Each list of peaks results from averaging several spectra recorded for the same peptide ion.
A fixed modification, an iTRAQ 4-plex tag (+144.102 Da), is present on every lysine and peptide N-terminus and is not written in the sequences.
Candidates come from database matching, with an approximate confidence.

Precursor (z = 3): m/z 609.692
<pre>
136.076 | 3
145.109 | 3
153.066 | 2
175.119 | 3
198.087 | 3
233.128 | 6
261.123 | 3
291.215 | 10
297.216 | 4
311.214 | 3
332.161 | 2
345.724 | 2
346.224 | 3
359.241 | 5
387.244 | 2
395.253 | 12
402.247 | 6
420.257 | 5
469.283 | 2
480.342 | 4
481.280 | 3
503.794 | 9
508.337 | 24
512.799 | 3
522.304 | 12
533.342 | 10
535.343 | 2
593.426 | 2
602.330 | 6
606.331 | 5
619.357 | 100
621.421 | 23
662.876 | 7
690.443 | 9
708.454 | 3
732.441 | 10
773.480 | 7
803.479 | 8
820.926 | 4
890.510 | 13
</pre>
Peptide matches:
#1 IHLISTQSAIPYALR: 99%
PTMs: only the fixed ones; Chemical formula: C81[13C]3H139N22[15N]O22; Intensity explained: 80%; Bond coverage: 11 of 14
Interpreted peaks: y1 +R = 175.119, y3 +AL = 359.241, y4 +Y = 522.304, y5 +P = 619.357, y6 +I = 732.441, y7 +A = 803.479, y7^2 = 402.247, y8 +S = 890.510, b2 +IH = 395.253, b3 +L = 508.337, b4 +I = 621.421, b4^2 = 311.214, b5 +S = 708.454, b7^2 +TQ = 469.283, b8^2 +S = 512.799, y5-NH3 = 602.330, b5-H2O = 690.443, b5-H2O^2 = 345.724, b8-H2O^2 = 503.794, a3 = 480.342, a4 = 593.426, internal PY-CO = 233.128, internal PY = 261.123, internal PYA = 332.161, imm. Y = 136.076, whole tag = 145.109

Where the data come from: Taxonomy: Plasmodium falciparum. Fragmentation technique: HCD.